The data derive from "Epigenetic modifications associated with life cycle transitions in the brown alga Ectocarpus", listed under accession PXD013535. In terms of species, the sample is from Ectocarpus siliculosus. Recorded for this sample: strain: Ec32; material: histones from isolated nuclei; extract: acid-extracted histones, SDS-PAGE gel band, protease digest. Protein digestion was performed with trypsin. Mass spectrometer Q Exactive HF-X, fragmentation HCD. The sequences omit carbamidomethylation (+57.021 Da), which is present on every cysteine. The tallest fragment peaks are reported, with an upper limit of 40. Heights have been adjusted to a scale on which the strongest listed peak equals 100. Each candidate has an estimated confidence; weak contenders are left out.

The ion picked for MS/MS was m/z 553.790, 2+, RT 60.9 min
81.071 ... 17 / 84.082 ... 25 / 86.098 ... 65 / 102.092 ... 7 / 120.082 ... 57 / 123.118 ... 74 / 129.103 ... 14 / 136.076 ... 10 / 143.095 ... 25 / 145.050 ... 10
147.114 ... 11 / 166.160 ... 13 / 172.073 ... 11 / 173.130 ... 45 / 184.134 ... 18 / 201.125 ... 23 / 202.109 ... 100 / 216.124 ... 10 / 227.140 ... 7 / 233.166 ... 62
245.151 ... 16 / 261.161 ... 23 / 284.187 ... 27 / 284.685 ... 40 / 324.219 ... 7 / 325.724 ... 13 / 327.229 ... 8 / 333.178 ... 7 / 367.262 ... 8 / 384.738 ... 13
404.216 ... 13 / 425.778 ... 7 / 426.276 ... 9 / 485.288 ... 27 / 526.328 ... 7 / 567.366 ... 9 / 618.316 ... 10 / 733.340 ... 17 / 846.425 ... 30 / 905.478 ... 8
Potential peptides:
1. LFLDVDAGEK: 99%
Mods: none
Formula: C50H79N11O17
Monoisotopic mass: 1105.5655 Da
Bonds covered: 6 of 9
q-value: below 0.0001
From protein: CAB/ELIP/HLIP superfamily of protein (Esi_0256_0036, D7FTS3)
Order not shown by the fragments: L1-F2, V5-D6, G8-E9
Assigned peaks:
mz,ion
84.08,K-NH3 immonium
86.10,L/I immonium
120.08,F immonium
129.10,y1-H2O
147.11,y1
233.17,a2
261.16,b2
333.18,y3
404.22,y4
618.32,y6
733.34,y7
846.43,y8